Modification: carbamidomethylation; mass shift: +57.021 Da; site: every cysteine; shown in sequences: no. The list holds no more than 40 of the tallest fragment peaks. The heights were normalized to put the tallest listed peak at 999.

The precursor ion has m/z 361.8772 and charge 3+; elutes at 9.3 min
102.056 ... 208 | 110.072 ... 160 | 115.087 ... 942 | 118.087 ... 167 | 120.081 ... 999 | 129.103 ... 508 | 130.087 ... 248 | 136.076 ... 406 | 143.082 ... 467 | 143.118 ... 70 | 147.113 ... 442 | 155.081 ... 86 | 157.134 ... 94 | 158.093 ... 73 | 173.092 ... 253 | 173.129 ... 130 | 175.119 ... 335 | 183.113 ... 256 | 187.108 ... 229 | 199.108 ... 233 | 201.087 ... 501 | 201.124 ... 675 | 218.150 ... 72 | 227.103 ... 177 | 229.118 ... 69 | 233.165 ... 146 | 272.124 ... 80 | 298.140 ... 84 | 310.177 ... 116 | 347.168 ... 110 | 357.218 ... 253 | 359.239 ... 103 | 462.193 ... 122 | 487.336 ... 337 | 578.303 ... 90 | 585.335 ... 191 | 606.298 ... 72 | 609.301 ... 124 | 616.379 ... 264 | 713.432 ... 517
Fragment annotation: 102.056 (imm. E) | 115.087 (a2) | 129.103 (y1-H2O) | 130.087 (y1-NH3) | 143.082 (b2) | 147.113 (y1) | 272.124 (b3) | 298.140 (internal PEA) | 357.218 (y6++) | 487.336 (y4) | 616.379 (y5) | 713.432 (y6)
Peptide call: AAEVPEAIRK [99%]
Formula: C47H82N14O15
Calculated monoisotopic mass: 1082.6084 Da
Matched intensity: 42%
Cleavages seen: 6 of 9
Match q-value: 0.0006
Order not fixed by the main ion series: A7-R9

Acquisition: Proteolytic enzyme: trypsin. The spectra come from Q Exactive Plus, and fragmentation was by HCD.